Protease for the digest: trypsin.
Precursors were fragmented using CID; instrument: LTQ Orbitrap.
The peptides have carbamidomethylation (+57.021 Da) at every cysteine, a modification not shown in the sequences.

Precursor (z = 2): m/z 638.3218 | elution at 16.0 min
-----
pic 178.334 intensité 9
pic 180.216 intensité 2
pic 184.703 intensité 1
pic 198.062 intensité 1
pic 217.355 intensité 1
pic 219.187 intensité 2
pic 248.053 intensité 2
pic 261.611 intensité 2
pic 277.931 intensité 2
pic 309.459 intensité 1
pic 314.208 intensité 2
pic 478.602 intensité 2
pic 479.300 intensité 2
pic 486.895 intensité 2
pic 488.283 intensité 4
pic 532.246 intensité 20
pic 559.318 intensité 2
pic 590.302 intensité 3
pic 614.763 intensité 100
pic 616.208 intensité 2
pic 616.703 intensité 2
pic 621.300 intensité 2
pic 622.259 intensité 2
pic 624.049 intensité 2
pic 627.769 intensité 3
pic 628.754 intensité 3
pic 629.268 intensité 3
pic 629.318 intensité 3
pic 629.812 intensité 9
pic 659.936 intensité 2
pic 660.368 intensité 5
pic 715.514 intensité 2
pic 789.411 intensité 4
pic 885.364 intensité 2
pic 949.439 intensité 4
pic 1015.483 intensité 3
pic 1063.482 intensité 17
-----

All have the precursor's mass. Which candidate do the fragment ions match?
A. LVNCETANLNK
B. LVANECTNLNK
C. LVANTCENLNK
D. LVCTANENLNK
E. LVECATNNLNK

Answer: A, LVNCETANLNK. The counts of b and y ions that match are 8 for A, 4 for B, 4 for C, 4 for D and 4 for E.

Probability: 0.99
Matched peaks: y_9++ 532.246; y_9 1063.482; parent-NH3++ 629.812; y_6 660.368; y_4 488.283; y_8 949.439; y_7 789.411; b_9 1015.483; parent-H2O++ 629.318; y_5 559.318